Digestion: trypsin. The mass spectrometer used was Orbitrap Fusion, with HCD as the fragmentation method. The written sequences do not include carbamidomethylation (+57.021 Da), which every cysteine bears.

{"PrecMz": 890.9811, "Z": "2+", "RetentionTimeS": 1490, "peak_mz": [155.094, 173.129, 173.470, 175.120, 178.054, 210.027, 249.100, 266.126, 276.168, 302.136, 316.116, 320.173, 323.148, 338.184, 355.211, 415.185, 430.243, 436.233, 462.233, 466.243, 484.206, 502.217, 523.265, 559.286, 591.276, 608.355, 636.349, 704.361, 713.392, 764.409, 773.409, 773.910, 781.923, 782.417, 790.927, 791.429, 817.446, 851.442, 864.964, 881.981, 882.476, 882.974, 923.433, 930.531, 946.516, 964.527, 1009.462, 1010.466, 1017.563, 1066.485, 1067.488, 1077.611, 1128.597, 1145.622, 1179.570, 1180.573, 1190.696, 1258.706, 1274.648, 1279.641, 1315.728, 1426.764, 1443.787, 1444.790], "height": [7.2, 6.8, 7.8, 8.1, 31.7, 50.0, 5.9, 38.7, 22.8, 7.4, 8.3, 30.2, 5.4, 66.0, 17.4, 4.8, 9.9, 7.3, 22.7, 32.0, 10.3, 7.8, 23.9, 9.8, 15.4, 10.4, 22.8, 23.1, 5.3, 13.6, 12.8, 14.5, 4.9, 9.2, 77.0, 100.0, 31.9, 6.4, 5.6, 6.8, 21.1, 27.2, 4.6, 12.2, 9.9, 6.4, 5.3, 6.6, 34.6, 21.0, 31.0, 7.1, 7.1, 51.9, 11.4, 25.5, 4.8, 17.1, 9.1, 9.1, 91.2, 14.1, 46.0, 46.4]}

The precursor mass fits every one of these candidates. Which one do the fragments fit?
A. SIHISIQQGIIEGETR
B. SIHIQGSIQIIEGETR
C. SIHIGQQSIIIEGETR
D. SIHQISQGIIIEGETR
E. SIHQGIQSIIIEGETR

Final answer: E, SIHQGIQSIIIEGETR. The b and y ions that match come to 12 for A, 14 for B, 18 for C, 16 for D and 22 for E.

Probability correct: 99%
Identified fragments:
173.129 → a2
175.120 → y1
266.126 → internal HQ
276.168 → y2
316.116 → internal EGE
320.173 → b3-H2O
323.148 → internal HQG
338.184 → b3
436.233 → internal IHQG
462.233 → y4
466.243 → b4
523.265 → b5
591.276 → y5
608.355 → a6
636.349 → b6
704.361 → y6
713.392 → y13-H2O++
764.409 → b7
781.923 → y14-H2O++
782.417 → y14-NH3++
790.927 → y14++
791.429 → y14++ isotope
817.446 → y7
851.442 → b8
881.981 → precursor-H2O++
882.476 → precursor-NH3++
882.974 → precursor-NH3++ isotope
930.531 → y8
946.516 → b9-H2O
964.527 → b9
1017.563 → y9
1077.611 → b10
1128.597 → y10-NH3
1145.622 → y10
1190.696 → b11
1258.706 → y11
1315.728 → y12
1426.764 → y13-NH3
1443.787 → y13
1444.790 → y13 isotope
Apparently also in the isolation window: SVDAEVIGSTFDEPASR (2+), giving b3 302.136, y4 430.243, b5 502.217, y5 559.286, y9 1009.462, y10 1066.485, y11 1179.570